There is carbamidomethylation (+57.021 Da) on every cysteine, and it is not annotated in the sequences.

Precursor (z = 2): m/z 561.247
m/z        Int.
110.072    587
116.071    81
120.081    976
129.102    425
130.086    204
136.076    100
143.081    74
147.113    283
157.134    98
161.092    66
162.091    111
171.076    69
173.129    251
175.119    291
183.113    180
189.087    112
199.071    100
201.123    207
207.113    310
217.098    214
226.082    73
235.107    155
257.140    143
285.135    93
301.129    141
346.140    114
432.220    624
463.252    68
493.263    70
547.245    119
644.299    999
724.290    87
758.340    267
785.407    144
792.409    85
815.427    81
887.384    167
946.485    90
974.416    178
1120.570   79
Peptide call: FSENPDGAER
Match probability: 0.99
PTMs: none; Elemental formula: C46H68N14O19; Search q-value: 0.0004; Protein: Plasminogen activator inhibitor 1 RNA-binding protein (LOC118266810, A0A2H1WD76); Order not shown by the fragments: G7-E9
Peaks accounted for: 120.081 [immonium F] | 175.119 [y(1)] | 207.113 [a(2)] | 217.098 [b(2)-H2O] | 235.107 [b(2)] | 346.140 [b(3)-H2O] | 432.220 [y(4)] | 547.245 [y(5)] | 644.299 [y(6)] | 758.340 [y(7)] | 887.384 [y(8)] | 974.416 [y(9)]

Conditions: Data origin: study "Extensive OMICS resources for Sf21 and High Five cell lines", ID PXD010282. The study's record names Spodoptera frugiperda and Trichoplusia ni. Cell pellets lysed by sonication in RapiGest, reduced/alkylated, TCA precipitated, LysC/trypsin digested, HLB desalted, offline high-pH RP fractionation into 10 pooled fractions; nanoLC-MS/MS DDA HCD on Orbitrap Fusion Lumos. Conditions of this sample: strain: Sf21; material: cells; extract: tryptic peptides, high pH reversed-phase prefractionated; method: MaxQuant Andromeda peak list, HCD FTMS. Peptides were generated by digestion with trypsin. The software merged each recognised isotope cluster into one peak at charge 1.